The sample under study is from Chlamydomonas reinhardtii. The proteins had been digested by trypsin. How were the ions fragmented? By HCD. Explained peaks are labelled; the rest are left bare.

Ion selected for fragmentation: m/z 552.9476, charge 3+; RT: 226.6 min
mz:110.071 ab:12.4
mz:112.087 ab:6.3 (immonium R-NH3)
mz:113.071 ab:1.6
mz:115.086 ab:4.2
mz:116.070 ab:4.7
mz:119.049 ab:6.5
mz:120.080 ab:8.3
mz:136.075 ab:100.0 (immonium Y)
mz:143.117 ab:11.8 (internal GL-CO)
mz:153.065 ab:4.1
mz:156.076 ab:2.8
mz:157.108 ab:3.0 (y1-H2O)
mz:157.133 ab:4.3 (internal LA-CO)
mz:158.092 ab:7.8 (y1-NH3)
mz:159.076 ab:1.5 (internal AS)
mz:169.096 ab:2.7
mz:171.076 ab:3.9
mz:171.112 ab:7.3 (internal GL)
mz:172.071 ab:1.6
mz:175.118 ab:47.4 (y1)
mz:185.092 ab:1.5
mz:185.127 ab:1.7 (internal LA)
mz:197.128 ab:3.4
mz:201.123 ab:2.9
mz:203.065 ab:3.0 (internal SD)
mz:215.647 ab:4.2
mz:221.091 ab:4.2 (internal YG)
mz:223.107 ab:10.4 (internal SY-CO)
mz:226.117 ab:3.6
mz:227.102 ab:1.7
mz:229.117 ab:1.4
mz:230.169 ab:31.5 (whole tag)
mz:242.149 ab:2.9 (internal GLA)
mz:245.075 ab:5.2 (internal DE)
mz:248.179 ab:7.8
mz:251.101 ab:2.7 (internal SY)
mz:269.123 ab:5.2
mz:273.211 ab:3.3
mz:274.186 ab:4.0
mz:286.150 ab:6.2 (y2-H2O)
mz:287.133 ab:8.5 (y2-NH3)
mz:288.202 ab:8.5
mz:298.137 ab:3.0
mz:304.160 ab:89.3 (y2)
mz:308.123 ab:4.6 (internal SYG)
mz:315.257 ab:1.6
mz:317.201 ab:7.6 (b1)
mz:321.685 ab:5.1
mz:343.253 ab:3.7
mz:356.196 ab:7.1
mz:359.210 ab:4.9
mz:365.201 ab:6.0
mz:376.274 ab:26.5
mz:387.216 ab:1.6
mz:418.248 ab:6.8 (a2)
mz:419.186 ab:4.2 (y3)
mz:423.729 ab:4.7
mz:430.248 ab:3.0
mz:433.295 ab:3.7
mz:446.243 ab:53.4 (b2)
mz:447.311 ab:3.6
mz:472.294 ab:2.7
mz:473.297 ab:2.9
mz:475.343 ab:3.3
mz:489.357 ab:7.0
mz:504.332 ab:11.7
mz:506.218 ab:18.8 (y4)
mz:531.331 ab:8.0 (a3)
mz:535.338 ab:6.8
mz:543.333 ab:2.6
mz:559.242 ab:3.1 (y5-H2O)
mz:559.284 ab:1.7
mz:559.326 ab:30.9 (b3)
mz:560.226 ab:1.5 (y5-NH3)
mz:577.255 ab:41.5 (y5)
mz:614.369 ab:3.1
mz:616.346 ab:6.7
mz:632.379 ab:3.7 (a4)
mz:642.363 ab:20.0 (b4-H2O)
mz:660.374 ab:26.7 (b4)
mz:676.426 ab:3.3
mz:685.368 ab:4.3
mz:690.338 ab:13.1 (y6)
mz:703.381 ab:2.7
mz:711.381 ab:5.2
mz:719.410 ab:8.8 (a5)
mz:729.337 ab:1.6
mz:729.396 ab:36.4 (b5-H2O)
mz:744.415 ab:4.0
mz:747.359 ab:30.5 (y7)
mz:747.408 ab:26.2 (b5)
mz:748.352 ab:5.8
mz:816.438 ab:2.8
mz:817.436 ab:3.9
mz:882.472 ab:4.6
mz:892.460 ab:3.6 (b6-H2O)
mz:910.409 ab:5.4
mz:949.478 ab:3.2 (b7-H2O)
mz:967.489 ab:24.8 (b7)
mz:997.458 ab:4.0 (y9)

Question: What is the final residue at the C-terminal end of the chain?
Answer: That is arginine (R).

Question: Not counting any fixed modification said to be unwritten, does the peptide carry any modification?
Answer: Yep: a TMT 6/10/11-plex tag on the N-terminus.

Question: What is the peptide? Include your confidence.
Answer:
1) (+229.16)-SELTSYGLASDER 0.99

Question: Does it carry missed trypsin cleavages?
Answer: The peptide contains none.

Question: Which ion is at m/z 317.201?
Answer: m/z 317.201 corresponds to b1, i.e. the first residue (S), charge 1+.

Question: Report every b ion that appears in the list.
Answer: b1, b2, b3, b4, b5 and b7.